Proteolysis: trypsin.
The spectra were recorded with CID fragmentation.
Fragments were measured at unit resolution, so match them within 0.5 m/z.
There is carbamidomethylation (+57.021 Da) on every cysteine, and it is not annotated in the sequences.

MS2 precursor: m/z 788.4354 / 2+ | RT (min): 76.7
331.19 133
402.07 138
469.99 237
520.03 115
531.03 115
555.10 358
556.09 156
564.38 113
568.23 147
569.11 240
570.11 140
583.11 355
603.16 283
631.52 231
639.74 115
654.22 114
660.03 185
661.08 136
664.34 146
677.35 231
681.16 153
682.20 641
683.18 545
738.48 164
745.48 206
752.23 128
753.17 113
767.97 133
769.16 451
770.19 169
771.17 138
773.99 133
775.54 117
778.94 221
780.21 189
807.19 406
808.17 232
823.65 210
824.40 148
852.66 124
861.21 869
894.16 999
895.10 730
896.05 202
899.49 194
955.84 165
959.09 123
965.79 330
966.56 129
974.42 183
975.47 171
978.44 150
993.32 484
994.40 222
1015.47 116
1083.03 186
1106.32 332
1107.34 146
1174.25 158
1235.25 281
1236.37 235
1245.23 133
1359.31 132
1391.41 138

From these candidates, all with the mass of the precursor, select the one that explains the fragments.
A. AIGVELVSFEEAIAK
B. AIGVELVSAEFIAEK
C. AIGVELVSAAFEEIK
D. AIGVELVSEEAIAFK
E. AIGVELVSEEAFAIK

Answer: A

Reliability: almost certain, 99%
Assigned peaks: y4 (402.07), b5 (469.99), y5 (531.03), a6 (555.10), b6 (583.11), a7 (654.22), y6 (660.03), b7 (682.20), b8 (769.16), b8 M+1 (770.19), y7 (807.19), y7 M+1 (808.17), y8 (894.16), y8 M+1 (895.10), y9 (993.32), y9 M+1 (994.40), y10 (1106.32), y10 M+1 (1107.34), b11 (1174.25), y13 (1391.41)